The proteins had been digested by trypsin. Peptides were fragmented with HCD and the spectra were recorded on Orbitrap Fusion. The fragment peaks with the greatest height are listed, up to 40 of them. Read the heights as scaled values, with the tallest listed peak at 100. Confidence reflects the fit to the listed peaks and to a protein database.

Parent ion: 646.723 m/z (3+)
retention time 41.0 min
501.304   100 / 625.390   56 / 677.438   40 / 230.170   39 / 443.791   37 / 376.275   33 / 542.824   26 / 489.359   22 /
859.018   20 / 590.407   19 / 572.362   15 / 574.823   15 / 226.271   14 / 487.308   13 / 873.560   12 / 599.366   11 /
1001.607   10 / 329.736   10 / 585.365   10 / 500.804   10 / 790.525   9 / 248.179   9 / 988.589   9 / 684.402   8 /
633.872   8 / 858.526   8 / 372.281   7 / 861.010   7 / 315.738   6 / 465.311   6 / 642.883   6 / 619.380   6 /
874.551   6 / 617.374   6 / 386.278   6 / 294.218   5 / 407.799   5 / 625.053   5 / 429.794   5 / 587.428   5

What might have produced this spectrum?
  (tmt)-K(tmt)ALDDM(ox)ISTLK(tmt) (very high)

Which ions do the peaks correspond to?
376.28 y1
489.36 y2
590.41 y3
677.44 y4
790.53 y5
587.43 b1
294.22 b1^2
329.74 b2^2
386.28 b3^2
443.79 b4^2
1001.61 b5
501.30 b5^2
574.82 b6^2
873.56 y6-CH4SO
988.59 y7-CH4SO
625.39 precursor-CH4SO^3
230.17 whole tag

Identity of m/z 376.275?
m/z 376.275, ion y1, the last residue (K), charge 1+.

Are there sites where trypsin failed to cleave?
Number missed: 1, directly after K1.